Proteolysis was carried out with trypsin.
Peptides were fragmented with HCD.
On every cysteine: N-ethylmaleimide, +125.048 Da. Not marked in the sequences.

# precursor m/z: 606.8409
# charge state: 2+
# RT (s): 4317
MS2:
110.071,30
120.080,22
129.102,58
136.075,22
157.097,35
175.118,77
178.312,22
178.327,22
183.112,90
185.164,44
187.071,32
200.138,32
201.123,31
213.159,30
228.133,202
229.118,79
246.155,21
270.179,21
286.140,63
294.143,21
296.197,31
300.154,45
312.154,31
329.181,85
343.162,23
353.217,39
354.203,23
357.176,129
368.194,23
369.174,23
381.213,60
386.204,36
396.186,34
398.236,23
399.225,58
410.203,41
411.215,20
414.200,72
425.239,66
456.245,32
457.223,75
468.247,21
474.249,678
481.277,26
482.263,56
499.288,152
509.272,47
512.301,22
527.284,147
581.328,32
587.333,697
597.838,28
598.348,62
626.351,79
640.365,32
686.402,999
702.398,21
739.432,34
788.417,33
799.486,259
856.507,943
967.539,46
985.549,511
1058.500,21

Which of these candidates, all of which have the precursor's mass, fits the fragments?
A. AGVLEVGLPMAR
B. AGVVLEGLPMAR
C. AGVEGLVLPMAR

Candidate C. For the b and y ions, the match counts are 9 for A, 9 for B and 15 for C.

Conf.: 0.99
Identified fragments:
686.402,y6
856.507,y8
587.333,y5
474.249,y4
985.549,y9
799.486,y7
228.133,b3
499.288,a6
527.284,b6
357.176,b4
329.181,a4
229.118,int. VE
626.351,b7
175.118,y1
457.223,y4-NH3
414.200,b5
286.140,int. GVE
129.102,int. GV-CO
399.225,int. VEGL
509.272,b6-H2O
967.539,b10
300.154,int. EGL
185.164,int. LV-CO
386.204,a5
157.097,int. GV
396.186,b5-H2O
739.432,b8
200.138,a3
187.071,int. EG
201.123,int. VE-CO
213.159,int. LV
597.838,precursor-H2O++
343.162,int. GVEG
270.179,int. GLV
246.155,y2